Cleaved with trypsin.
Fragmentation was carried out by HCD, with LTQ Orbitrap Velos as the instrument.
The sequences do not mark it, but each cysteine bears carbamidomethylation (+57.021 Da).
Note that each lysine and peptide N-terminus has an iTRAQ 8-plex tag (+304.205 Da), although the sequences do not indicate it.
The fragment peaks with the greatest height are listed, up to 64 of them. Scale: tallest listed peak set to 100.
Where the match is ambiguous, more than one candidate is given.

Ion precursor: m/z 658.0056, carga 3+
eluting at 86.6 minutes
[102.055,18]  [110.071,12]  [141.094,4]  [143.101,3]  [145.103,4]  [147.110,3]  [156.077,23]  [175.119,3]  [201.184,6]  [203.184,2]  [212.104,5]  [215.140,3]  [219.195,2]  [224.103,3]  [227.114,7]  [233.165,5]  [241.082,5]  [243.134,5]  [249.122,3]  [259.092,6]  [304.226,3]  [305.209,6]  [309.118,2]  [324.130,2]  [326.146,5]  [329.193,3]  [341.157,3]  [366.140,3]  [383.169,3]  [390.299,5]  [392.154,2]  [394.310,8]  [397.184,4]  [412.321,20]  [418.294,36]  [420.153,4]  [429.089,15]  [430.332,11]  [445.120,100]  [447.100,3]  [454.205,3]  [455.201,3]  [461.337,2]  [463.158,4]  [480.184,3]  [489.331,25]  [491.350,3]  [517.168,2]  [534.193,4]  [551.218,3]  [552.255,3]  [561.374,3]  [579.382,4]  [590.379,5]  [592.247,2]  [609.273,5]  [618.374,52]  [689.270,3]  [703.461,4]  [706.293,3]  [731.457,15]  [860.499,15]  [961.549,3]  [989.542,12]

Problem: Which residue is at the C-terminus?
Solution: H, that is, histidine.

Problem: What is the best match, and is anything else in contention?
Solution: LAELEEFINGPNNAH [0.99]

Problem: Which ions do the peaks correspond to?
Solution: 156.077 = y1, 227.114 = y2, 341.157 = y3, 455.201 = y4, 552.255 = y5, 609.273 = y6, 418.294 = b1, 489.331 = b2, 618.374 = b3, 731.457 = b4, 860.499 = b5, 989.542 = b6, 324.130 = y3-NH3, 592.247 = y6-NH3, 706.293 = y7-NH3, 390.299 = a1, 461.337 = a2, 590.379 = a3, 703.461 = a4, 961.549 = a6, 212.104 = int(PN), 215.140 = int(EL-CO), 241.082 = int(EE-H2O), 243.134 = int(EL), 259.092 = int(EE), 326.146 = int(PNN), 383.169 = int(NGPN), 397.184 = int(PNNA), 102.055 = imm E, 110.071 = imm H, 305.209 = whole tag